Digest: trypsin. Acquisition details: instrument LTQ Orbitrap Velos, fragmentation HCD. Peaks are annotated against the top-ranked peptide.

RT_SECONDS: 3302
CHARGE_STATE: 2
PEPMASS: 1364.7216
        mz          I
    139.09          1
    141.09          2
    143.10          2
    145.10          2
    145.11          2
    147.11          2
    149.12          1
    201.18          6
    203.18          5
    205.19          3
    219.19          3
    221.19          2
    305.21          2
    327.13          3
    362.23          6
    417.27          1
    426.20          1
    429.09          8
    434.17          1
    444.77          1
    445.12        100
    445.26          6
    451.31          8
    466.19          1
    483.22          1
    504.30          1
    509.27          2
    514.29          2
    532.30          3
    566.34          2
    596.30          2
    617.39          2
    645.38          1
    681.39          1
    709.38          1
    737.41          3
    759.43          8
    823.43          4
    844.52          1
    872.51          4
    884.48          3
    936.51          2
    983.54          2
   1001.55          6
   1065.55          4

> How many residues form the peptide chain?
Peptide length = 20 residues.

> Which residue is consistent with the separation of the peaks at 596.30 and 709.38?
The observed gap, 113.08, agrees with the residue mass of leucine or isoleucine (L/I), 113.08.

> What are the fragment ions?
y1 451.31; y2 566.34; y4 737.41; y5 884.48; y6 983.54; b1 362.23; b2 509.27; b3 596.30; b4 709.38; b5 823.43; b6 936.51; b7 1065.55; b3-CH4SO 532.30; b4-CH4SO 645.38; b5-CH4SO 759.43; b6-CH4SO 872.51; b7-CH4SO 1001.55; a4 681.39; tag ion 305.21

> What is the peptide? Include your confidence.
#1 (+304.21)-GM(+15.99)SLNLEPDNVGVVVFGNDK(+304.21) - 99%

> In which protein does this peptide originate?
ATP synthase F(1) complex subunit alpha, mitochondrial (Atp5f1a, P15999, Rattus norvegicus), residues 104 to 123; the same sequence is also encoded elsewhere (other genes: 1).

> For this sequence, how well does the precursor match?
The calculated m/z comes out at 1364.7254, for an error of -2.8 ppm.

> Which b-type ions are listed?
b1, b2, b3, b4, b5, b6 and b7.